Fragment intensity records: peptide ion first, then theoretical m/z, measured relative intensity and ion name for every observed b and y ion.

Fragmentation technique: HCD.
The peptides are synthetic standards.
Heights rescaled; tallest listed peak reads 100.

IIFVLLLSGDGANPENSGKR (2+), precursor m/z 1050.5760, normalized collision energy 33
[
175.12 23 "y1",
227.18 33 "b2",
374.24 51 "b3",
473.31 61 "b4",
561.31 11 "y5",
586.40 56 "b5",
699.48 33 "b6",
787.41 33 "y7",
901.45 14 "y8",
937.49 12 "y18^2+",
1029.51 46 "y10",
1144.53 14 "y11",
1201.56 62 "y12",
1288.59 100 "y13",
1401.67 70 "y14",
1514.76 32 "y15",
1627.84 21 "y16"
]

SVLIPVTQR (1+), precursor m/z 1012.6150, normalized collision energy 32
[
175.12 63 "y1",
187.11 33 "b2",
300.19 100 "b3",
303.18 21 "y2",
413.28 16 "b4",
600.35 50 "y5"
]

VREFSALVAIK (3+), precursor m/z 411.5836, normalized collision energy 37
[
147.11 100 "y1",
193.11 1 "b3^2+",
215.65 2 "y4^2+",
256.18 21 "b2",
260.20 61 "y2",
310.16 3 "b5^2+",
331.23 76 "y3",
385.22 35 "b3",
430.30 71 "y4",
487.28 3 "b9^2+",
532.29 27 "b4",
543.39 25 "y5",
614.42 9 "y6",
619.32 53 "b5",
690.36 78 "b6",
701.46 2 "y7",
803.44 18 "b7",
902.51 2 "b8"
]

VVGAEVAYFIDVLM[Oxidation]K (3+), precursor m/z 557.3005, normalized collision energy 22
[
147.11 8 "y1",
199.14 29 "b2",
294.15 12 "y2",
367.71 23 "y6^2+",
407.23 18 "y3",
441.24 41 "y7^2+",
456.25 14 "b5",
506.30 17 "y4",
522.78 23 "y8^2+",
555.31 19 "b6",
621.33 100 "y5",
626.35 64 "b7",
672.35 2 "y11^2+",
734.41 97 "y6",
736.38 11 "y13^2+",
785.91 2 "y14^2+",
789.41 58 "b8",
881.48 68 "y7",
936.48 39 "b9",
1044.54 37 "y8",
1115.58 16 "y9",
1164.59 10 "b11"
]